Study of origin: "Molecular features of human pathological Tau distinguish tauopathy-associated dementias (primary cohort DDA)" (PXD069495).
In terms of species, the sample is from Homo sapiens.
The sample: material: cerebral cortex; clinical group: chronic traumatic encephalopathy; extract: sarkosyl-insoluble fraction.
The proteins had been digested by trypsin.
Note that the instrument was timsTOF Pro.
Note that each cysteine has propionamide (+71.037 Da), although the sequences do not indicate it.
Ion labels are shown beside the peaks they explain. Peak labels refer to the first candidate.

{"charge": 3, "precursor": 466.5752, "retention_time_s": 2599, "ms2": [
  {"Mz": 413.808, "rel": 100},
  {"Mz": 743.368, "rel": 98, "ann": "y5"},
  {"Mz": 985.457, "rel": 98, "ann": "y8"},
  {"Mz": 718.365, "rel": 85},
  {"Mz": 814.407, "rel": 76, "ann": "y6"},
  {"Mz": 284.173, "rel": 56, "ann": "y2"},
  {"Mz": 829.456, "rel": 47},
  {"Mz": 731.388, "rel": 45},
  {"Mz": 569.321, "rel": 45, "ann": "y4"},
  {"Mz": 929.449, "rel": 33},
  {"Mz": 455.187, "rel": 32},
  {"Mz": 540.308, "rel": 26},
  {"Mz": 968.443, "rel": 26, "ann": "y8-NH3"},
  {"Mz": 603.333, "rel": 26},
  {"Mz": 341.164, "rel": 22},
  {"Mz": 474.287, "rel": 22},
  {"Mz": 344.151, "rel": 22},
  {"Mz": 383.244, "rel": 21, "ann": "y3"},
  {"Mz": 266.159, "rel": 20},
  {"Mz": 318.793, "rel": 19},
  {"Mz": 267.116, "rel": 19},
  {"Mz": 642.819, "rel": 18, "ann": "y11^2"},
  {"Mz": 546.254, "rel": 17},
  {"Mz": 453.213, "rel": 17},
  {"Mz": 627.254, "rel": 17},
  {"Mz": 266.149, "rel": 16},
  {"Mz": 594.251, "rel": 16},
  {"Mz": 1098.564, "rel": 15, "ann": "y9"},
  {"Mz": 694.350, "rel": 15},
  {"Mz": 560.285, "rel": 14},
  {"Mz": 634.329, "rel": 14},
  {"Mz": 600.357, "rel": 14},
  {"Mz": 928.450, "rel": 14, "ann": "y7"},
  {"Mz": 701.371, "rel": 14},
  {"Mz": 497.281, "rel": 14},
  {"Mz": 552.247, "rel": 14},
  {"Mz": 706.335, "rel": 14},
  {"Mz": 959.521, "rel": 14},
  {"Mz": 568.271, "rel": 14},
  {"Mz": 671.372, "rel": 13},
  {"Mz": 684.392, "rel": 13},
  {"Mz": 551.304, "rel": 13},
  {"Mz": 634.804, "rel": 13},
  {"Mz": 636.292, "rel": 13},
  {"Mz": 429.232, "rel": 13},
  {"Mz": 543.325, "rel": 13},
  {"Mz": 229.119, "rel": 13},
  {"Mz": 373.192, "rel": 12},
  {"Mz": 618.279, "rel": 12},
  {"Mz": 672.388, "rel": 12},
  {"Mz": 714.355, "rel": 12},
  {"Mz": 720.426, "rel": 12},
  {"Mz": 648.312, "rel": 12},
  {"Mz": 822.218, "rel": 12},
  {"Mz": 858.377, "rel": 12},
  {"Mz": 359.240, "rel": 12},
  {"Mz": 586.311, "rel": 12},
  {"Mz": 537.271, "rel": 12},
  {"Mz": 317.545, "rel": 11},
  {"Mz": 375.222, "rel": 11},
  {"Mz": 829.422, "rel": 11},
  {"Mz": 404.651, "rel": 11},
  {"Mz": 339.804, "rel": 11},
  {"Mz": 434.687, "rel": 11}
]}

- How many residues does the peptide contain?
  The peptide has 12 residues.

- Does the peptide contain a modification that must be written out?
  No, nothing to report.

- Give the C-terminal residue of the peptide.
  Lysine, written K.

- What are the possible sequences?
  * IADLGNACWVHK: 99%

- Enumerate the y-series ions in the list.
  y2, y3, y4, y5, y6, y7, y8, y9 and y11.